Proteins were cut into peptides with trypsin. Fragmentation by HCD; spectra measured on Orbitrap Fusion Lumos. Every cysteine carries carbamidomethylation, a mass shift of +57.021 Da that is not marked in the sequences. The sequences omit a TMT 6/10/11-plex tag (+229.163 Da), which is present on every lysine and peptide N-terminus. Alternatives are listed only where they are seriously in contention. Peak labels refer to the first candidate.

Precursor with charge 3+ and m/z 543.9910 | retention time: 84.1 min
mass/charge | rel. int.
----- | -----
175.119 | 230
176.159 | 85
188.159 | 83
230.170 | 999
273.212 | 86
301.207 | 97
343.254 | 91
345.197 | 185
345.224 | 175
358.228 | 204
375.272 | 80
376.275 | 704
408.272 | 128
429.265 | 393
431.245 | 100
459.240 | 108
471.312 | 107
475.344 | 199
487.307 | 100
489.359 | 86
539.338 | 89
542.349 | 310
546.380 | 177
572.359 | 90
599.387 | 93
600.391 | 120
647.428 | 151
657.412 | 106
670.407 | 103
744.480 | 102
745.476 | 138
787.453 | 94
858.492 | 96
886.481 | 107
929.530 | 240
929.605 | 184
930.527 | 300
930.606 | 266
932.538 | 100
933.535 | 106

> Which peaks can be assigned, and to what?
376.275 y1 +K, 475.344 y2 +V, 546.380 y3 +A, 647.428 y4 +T, 744.480 y5 +P, 358.228 b1 +Q, 429.265 b2 +A, 542.349 b3 +L, 670.407 b4 +Q, 886.481 b6 +TD, 858.492 a6, 230.170 tag ion

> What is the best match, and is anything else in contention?
#1 QALQTDPTAVK: 0.99

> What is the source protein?
Myosin IXB (MYO9B, A0A8D1EK30), residues 1743 to 1753 (other genes whose proteins hold it: 43).

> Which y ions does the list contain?
y1, y2, y3, y4 and y5.